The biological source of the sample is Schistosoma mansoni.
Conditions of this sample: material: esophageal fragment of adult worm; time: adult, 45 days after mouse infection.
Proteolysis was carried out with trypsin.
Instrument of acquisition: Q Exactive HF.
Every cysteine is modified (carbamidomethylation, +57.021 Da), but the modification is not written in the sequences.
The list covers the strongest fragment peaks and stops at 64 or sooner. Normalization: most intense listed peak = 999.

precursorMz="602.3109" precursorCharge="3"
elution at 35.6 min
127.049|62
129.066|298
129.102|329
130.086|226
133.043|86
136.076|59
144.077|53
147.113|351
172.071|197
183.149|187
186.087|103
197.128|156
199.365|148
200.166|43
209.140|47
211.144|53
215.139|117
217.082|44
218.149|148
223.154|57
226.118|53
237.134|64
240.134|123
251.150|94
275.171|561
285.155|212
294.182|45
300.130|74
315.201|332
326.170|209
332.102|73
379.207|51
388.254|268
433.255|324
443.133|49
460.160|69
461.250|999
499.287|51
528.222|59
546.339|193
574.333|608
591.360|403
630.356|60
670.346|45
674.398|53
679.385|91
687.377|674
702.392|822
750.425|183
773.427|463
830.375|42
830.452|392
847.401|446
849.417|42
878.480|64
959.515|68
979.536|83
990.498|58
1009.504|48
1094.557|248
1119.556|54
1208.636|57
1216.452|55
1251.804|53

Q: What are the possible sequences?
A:
1. NGLSEPLDTQAQVHPAK - 99%

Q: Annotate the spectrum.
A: 129.102 [y1-H2O] | 130.086 [y1-NH3] | 144.077 [a2] | 147.113 [y1] | 172.071 [b2] | 218.149 [y2] | 285.155 [b3] | 315.201 [y3] | 679.385 [y6] | 750.425 [y7] | 878.480 [y8] | 979.536 [y9] | 1094.557 [y10]

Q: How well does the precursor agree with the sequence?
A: Theoretical m/z 602.3111; mass error -0.4 ppm.